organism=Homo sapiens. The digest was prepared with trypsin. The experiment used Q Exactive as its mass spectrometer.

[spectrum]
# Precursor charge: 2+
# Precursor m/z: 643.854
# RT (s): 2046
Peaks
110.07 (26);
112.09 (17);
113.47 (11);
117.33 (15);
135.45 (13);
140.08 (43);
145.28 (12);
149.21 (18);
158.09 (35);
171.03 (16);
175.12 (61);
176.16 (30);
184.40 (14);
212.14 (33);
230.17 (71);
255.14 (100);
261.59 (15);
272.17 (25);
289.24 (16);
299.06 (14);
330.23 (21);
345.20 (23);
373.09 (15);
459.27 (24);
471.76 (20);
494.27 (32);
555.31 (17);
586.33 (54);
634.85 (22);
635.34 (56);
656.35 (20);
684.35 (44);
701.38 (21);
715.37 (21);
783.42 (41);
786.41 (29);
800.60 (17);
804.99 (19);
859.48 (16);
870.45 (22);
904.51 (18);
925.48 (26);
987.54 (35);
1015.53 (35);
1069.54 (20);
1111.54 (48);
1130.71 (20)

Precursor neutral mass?
(m/z − 1.00728) × 2 = 1285.693 Da.

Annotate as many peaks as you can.
175.12 y1, 272.17 y2, 586.33 y5, 715.37 y6, 786.41 y7, 471.76 y8^2, 345.20 b1, 701.38 b4, 1015.53 b7, 158.09 y1-NH3, 255.14 y2-NH3, 925.48 y8-NH3, 555.31 b3-NH3, 684.35 b4-NH3, 783.42 b5-NH3, 870.45 b6-NH3, 987.54 a7, 634.85 precursor-H2O^2, 635.34 precursor-NH3^2, 112.09 immonium R-NH3, 230.17 tag ion

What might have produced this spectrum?
#1 (tmt)-N(deam)RAEVSQPR (prob. 99%)

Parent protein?
Ubiquitin-like modifier-activating enzyme 1 (UBA1, P22314), residues 126 to 134.

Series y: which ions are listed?
y1, y2, y5, y6, y7 and y8.